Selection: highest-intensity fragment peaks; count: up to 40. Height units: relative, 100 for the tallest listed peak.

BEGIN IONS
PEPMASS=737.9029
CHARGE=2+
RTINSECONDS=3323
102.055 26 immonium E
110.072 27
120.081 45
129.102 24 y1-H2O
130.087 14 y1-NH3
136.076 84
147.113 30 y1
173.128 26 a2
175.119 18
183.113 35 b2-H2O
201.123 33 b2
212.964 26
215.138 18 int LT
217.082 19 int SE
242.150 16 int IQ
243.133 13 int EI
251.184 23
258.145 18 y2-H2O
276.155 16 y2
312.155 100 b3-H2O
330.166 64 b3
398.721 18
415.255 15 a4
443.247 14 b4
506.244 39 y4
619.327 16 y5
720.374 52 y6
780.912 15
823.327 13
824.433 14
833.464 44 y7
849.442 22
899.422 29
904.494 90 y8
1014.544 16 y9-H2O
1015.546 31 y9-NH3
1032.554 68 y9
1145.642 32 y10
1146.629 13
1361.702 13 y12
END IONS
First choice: LSEIQALTLTEEK
Certainty: high
Error: -0.9 ppm; Protein's organism: Bos taurus; Observed mass: 1473.791 Da; Order taken from the database: T10-E11

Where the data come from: The specimen is from Bos taurus. The sample: strain: German Holstein; material: kidney cortex and medulla; medium: total mixed ration, 15% crude protein. Digestion: trypsin. Instrument | Q Exactive HF.